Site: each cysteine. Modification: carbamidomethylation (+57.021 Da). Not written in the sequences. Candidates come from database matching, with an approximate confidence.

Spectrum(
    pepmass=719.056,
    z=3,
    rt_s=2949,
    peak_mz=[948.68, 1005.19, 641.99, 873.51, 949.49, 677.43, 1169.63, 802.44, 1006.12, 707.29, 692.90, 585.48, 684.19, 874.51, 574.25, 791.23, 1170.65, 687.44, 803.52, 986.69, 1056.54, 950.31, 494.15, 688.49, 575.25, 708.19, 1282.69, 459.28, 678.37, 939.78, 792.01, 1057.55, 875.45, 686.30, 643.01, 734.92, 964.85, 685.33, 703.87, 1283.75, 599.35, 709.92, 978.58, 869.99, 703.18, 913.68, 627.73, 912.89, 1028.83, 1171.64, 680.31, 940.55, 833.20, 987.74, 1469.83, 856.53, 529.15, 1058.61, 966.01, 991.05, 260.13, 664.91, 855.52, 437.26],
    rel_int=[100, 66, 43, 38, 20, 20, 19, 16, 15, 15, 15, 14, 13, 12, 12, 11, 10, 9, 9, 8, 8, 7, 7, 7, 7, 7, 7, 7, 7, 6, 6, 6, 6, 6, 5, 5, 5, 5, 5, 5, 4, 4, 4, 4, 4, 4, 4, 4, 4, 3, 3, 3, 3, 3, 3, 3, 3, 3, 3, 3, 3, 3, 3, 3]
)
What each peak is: y2 +LK = 260.13, y4 +QA = 459.28, y5 +D = 574.25, y6 +L = 687.44, y7 +D = 802.44, y8 +A = 873.51, y8++ = 437.26, y9 +I = 986.69, y12++ +NDL = 664.91, b6 = 599.35, b10 = 1056.54, b11 +L = 1169.63, b11++ = 585.48, b12 +I = 1282.69, b12++ = 641.99, b13++ +A = 677.43, b14++ +D = 734.92, b15++ +L = 791.23, b18++ +DQA = 948.68, b19++ +L = 1005.19, y8-H2O = 855.52, y8-NH3 = 856.53, y7 M+1 = 803.52, y8 M+1 = 874.51, y9 M+1 = 987.74, b10 M+1 = 1057.55, b11 M+1 = 1170.65, b12 M+1 = 1283.75
Sequences that fit:
  LSVGLEDINDLIADLDQALK - very strong
PTMs: none; Formula: C94H159N23O34; Calculated monoisotopic mass: 2154.1420 Da; Matched intensity: 67%; Bonds covered: 11 of 19; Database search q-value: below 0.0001; Observed mass: 2154.146 Da; Stretches of unproven order: L1-E6, D7-I8, N9-D10, Q17-A18

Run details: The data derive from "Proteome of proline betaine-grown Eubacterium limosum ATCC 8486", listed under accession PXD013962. This sample is of Eubacterium limosum origin. The study asks which enzymes let the human gut acetogen Eubacterium limosum demethylate proline betaine to N-methyl proline. Cells grown on defined medium with proline betaine were profiled by proteomics, and the proteomes were compared with lactate-grown cells to find the proline betaine:tetrahydrofolate methyltransferase system. Protease for the digest: trypsin. What were the spectra measured on? Orbitrap Fusion. Fragment masses are of low resolution, good to about 0.5 m/z.